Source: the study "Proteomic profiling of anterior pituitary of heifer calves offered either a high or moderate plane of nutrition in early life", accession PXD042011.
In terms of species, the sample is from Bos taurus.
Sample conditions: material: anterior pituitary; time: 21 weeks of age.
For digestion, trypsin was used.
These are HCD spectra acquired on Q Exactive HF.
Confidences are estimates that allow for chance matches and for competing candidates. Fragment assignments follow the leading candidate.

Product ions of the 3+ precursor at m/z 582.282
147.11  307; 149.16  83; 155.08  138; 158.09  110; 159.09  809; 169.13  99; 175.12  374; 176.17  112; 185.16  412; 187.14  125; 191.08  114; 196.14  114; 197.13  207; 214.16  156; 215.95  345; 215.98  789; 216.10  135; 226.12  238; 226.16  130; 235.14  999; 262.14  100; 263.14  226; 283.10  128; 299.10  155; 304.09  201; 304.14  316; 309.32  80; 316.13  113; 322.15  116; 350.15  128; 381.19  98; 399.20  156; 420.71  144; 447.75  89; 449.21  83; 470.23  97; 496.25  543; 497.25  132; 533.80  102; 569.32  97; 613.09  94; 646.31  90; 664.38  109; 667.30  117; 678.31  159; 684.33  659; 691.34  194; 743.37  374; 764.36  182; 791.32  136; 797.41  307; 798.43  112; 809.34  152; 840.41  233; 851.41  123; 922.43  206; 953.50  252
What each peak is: 147.11: y1; 262.14: y2; 399.20: y3; 496.25: y4; 684.33: y6; 797.41: y7; 263.14: b2; 449.21: b3; 381.19: y3-H2O; 667.30: y6-NH3; 235.14: a2; 322.15: int. SPH; 159.09: imm. W
Likeliest peptide: VYWENGAQITSPHDK [confident, 99%]
PTMs: none; Elemental formula: C78H113N21O25; Bond coverage: 8 of 14; Protein's organism: Bos taurus; Precursor neutral mass: 1743.824 Da; Residues whose order the peaks leave open: V1-Y2, E4-Q8, T10-S11